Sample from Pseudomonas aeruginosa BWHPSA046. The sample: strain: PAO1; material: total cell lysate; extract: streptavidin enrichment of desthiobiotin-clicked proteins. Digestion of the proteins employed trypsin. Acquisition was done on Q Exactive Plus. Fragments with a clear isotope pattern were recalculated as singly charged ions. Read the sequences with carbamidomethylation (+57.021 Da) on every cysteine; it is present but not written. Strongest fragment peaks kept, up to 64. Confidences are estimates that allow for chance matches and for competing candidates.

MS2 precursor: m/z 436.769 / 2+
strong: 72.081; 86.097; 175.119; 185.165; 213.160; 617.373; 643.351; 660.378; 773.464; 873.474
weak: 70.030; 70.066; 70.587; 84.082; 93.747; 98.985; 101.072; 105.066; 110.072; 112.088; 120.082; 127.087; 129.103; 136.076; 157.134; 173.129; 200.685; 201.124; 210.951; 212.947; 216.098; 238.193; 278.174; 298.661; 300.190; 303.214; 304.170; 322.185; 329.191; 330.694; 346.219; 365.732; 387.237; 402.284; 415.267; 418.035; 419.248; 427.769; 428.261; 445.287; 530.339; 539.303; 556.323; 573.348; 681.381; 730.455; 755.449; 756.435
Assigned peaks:
175.119: y1
346.219: y2
445.287: y3
573.348: y4
660.378: y5
330.694: y5++
773.464: y6
387.237: y6++
213.160: b2
300.190: b3
329.191: y2-NH3
556.323: y4-NH3
643.351: y5-NH3
755.449: y6-H2O
756.435: y6-NH3
185.165: a2
427.769: prec-H2O++
428.261: prec-NH3++
173.129: int. LS-CO
201.124: int. LS
216.098: int. SQ
72.081: imm V
86.097: imm L/I
101.072: imm Q
112.088: imm R-NH3
Best candidate: VLSQVK[Carbamyl]R
Certainty: good
PTMs: carbamylation on K6
Calculated mass: 871.5240 Da
Matched intensity: 75%
Backbone bonds with an ion: 6 of 6
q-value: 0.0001
Species: Pseudomonas aeruginosa
Measured neutral mass: 871.523 Da
Order not shown by the fragments: none